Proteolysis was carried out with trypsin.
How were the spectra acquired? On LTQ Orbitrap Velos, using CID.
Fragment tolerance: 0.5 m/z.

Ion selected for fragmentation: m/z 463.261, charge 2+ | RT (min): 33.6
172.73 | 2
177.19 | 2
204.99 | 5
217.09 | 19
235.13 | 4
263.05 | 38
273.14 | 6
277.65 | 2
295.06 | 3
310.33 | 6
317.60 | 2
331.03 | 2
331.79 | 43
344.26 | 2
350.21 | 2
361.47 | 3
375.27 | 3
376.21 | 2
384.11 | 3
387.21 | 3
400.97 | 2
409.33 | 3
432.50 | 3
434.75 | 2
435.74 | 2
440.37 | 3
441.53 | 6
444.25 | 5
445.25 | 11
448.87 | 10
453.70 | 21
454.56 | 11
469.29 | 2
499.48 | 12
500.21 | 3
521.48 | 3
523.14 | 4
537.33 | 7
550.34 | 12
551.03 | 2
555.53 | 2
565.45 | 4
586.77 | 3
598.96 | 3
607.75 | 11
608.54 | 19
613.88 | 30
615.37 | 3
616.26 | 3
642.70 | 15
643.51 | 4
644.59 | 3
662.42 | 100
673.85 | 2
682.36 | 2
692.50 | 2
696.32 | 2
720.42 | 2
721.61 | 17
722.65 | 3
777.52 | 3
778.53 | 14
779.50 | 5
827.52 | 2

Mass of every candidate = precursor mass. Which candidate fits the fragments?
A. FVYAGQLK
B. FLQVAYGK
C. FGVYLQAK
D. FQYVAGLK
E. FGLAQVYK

E
Matched b and y ions per candidate: 3 for A, 4 for B, 5 for C, 3 for D and 9 for E.

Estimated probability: 99%
Peak assignments:
608.54,y5
721.61,y6
778.53,y7
499.48,b5-18
537.33,y4
310.33,y2
722.65,y6 13C
409.33,y3
177.19,a2